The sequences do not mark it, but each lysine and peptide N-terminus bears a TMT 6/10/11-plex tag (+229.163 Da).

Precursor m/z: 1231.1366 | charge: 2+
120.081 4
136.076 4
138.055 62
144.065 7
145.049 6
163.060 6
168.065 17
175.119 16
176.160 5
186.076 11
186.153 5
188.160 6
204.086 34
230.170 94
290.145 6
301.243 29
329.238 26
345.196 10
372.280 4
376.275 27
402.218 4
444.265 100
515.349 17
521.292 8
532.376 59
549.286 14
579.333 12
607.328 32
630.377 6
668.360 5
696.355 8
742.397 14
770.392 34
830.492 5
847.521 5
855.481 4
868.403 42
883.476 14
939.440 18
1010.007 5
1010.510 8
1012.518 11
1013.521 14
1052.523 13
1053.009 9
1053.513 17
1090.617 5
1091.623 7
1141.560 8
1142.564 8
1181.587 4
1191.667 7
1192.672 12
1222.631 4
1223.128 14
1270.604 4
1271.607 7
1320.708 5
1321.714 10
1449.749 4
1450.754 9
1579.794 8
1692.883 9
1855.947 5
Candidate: VDYYLEEETGWSLDRK
Confidence in the match: 0.99
Mods: only the fixed ones
Precursor error: +0.3 ppm
Explained intensity: 57%
Residues whose order the peaks leave open: G10-W11, S12-D14
What each peak is:
ion	m/z
imm. Y	136.076
intact tag	230.170
a1	301.243
b1	329.238
y1	376.275
b2	444.265
y2-NH3	515.349
y2	532.376
a3	579.333
b3	607.328
y3-NH3	630.377
a4	742.397
b4	770.392
y5-NH3	830.492
y5	847.521
a5	855.481
b5	883.476
b6	1012.518
b6 isotope	1013.521
y7	1090.617
y7 isotope	1091.623
b7	1141.560
b7 isotope	1142.564
y8	1191.667
p-NH3 2+	1222.631
b8	1270.604
y9	1320.708
y10	1449.749

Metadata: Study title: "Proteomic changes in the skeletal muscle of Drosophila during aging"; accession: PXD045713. The sample comes from Drosophila melanogaster. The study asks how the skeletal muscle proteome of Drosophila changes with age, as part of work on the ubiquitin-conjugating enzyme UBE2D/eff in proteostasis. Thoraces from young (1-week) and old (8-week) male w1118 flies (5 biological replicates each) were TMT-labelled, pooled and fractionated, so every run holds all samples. Conditions of this sample: run type: fraction series; strain: w1118; material: thorax (skeletal muscle), male; mixed conditions: age 1 week and 8 weeks; fraction: 13. Digestion protease: trypsin. Instrument: Orbitrap Fusion (fragmentation by HCD).